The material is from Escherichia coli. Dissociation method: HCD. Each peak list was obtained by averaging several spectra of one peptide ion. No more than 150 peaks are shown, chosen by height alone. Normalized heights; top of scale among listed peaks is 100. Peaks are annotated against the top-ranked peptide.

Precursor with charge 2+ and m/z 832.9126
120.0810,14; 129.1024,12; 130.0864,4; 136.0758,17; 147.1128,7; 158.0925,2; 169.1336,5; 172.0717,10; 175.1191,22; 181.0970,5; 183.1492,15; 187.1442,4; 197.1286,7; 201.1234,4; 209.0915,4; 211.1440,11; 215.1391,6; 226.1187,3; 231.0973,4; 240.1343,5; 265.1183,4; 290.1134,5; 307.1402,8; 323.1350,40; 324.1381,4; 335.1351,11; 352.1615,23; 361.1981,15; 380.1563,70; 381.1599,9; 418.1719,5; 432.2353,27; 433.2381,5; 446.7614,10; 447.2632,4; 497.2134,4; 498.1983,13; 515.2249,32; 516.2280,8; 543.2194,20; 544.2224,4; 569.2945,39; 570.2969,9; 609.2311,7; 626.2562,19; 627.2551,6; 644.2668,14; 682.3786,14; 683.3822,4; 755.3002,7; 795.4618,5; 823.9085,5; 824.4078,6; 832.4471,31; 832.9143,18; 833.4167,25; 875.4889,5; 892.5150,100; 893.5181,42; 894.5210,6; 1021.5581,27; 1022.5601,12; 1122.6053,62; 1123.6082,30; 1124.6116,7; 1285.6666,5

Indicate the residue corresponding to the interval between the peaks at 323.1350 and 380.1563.
Taking the difference yields 57.0213, in agreement with glycine (G), residue mass 57.0215.

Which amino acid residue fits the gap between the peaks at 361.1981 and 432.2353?
The match is alanine (A): gap 71.0372, residue mass 71.0371.

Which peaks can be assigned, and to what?
| m/z | ion |
|---|---|
| 175.1191 | y1 +R |
| 361.1981 | y2 +W |
| 432.2353 | y3 +A |
| 569.2945 | y4 +H |
| 682.3786 | y5 +L |
| 795.4618 | y6 +L |
| 892.5150 | y7 +P |
| 446.7614 | y7++ |
| 1021.5581 | y8 +E |
| 1122.6053 | y9 +T |
| 1285.6666 | y10 +Y |
| 209.0915 | b2 +Q[Gln->pyro-Glu]P |
| 323.1350 | b3 +N |
| 380.1563 | b4 +G |
| 543.2194 | b5 +Y |
| 644.2668 | b6 +T |
| 158.0925 | y1-NH3 |
| 875.4889 | y7-NH3 |
| 626.2562 | b6-H2O |
| 755.3002 | b7-H2O |
| 181.0970 | a2 |
| 352.1615 | a4 |
| 515.2249 | a5 |
| 823.9085 | precursor-H2O++ |
| 832.9143 | precursor++ |
| 172.0717 | int(NG) |
| 183.1492 | int(PL-CO) |
| 211.1440 | int(PL) |
| 231.0973 | int(TE) |
| 265.1183 | int(YT) |
| 335.1351 | int(NGY) |
| 136.0758 | Y immonium |
| 324.1381 | b3 13C |
| 381.1599 | b4 13C |
| 433.2381 | y3 13C |
| 447.2632 | y7++ 13C |
| 516.2280 | a5 13C |
| 544.2224 | b5 13C |
| 570.2969 | y4 13C |
| 627.2551 | b6-H2O 13C |
| 683.3822 | y5 13C |
| 824.4078 | precursor-H2O++ 13C |
| 833.4167 | precursor++ 13C |
| 893.5181 | y7 13C |
| 894.5210 | y7 13C2 |
| 1022.5601 | y8 13C |
| 1123.6082 | y9 13C |
| 1124.6116 | y9 13C2 |

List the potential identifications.
Q[Gln->pyro-Glu]PNGYTEPLLHAWR - 0.99

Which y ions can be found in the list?
y1, y2, y3, y4, y5, y6, y7, y8, y9 and y10.